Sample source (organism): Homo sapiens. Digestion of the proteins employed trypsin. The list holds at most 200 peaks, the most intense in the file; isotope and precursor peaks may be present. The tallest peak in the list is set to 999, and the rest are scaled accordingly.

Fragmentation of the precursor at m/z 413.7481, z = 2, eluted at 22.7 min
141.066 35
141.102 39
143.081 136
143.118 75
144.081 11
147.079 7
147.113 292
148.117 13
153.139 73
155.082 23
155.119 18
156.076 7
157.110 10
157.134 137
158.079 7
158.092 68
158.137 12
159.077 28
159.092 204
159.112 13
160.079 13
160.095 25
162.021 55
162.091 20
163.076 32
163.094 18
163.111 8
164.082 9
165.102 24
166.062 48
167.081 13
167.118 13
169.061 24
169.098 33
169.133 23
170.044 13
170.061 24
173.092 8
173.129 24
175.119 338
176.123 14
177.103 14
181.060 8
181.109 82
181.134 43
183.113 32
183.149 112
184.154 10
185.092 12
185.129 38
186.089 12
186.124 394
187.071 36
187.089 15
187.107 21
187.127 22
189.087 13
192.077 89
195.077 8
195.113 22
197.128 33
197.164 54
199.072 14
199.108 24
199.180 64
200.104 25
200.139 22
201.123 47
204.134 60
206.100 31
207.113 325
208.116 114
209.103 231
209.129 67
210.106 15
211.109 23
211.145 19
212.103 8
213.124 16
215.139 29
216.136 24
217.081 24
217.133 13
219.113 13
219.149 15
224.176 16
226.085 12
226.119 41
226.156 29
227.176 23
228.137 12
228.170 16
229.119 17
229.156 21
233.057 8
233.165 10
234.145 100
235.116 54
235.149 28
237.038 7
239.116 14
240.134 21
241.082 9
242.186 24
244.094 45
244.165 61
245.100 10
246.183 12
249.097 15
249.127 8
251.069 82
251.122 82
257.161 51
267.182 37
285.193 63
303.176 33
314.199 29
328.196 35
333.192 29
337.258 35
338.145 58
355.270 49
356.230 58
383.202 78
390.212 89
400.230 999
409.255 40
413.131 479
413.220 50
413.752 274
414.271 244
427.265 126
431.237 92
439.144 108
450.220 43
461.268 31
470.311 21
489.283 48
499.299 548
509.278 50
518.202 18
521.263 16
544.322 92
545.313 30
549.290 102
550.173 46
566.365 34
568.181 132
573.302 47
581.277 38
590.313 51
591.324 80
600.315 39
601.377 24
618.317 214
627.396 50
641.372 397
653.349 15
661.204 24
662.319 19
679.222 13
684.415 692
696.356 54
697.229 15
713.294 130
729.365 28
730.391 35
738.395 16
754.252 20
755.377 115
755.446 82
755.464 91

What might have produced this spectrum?
AAGKVPQR - 99%

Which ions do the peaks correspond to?
400.230 y_3, 684.415 y_6, 499.299 y_4, 175.119 y_1, 143.081 b_2, 427.265 b_5, 755.446 y_7, 383.202 y_3-NH3, 158.092 y_1-NH3, 285.193 GKV internal, 356.230 AGKV internal, 257.161 AGK internal, 627.396 y_5, 409.255 b_5-H2O, 328.196 b_4, 303.176 y_2, 314.199 y_5++, 200.104 b_3, 176.123 y_1 iso1, 157.110 y_1-H2O

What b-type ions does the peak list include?
b2, b3, b4 and b5.